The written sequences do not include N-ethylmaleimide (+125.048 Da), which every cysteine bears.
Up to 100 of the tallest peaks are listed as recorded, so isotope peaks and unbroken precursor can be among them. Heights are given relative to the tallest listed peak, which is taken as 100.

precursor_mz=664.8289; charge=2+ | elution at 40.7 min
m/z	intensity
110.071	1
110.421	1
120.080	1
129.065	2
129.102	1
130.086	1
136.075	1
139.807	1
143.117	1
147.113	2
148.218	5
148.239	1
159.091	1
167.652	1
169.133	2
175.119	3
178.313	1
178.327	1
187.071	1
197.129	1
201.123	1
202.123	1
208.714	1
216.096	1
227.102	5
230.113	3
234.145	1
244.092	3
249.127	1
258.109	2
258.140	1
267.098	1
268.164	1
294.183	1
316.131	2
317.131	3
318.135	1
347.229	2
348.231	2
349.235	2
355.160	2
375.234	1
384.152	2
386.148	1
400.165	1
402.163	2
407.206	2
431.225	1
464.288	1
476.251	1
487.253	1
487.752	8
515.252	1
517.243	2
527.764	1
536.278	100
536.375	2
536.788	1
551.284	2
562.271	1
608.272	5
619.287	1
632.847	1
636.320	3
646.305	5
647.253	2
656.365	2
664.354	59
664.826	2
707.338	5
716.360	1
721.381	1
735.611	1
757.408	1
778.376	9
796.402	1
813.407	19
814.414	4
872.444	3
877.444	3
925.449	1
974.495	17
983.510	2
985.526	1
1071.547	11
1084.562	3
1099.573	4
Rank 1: AGEPPVAVSMNEK
Match probability: 99%
Mods: none
Theoretical neutral mass: 1327.6442 Da
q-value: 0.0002
Marked peaks:
y1: 147.11
y5: 608.27
y6: 707.34
y7: 778.38
y8: 877.44
y9: 974.50
y9++: 487.75
y10: 1071.55
y10++: 536.28
b2: 129.07
b3: 258.11
b4: 355.16
b6: 551.28
b8: 721.38
y1-H2O: 129.10
y1-NH3: 130.09
y10-NH3++: 527.76
a3: 230.11
prec++: 664.83
int PV-CO: 169.13
int GE: 187.07
int PV: 197.13
int NE-CO: 216.10
int EP: 227.10
int NE: 244.09
int PVA: 268.16
int PPV: 294.18
int PPVAV: 464.29

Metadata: Organisms in this study: Yarrowia lipolytica and Rhodotorula toruloides. Conditions of this sample: strain: IFO0880; material: cells; method: label-free data-dependent acquisition, Orbitrap Fusion Lumos. Digestion was done with trypsin. Fragmented by HCD.